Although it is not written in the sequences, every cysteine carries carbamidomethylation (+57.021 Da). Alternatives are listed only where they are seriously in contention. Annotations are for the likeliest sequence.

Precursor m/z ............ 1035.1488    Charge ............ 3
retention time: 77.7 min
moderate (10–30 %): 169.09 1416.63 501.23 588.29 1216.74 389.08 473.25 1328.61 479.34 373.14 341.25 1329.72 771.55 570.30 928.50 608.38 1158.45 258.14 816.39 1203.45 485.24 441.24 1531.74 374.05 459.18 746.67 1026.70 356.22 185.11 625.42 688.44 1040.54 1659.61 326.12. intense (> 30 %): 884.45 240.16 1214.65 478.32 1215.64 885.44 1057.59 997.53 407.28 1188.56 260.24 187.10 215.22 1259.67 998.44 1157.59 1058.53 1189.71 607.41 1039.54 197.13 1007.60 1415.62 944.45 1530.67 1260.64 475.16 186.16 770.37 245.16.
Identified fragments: none made
Interpretation: no reliable match

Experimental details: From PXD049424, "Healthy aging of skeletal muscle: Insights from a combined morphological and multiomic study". Organism(s): Homo sapiens. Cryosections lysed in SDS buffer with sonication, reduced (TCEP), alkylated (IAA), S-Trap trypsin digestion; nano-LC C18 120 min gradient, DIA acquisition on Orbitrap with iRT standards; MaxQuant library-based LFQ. Experimental condition: material: skeletal muscle biopsy; clinical group: healthy (no neuromuscular disorder); extract: whole tissue protein lysate, tryptic digest. The digesting enzyme was trypsin. Tandem mass spectra were obtained on Orbitrap Fusion Lumos by means of HCD fragmentation. MS2 resolution: low (0.5 m/z tolerance).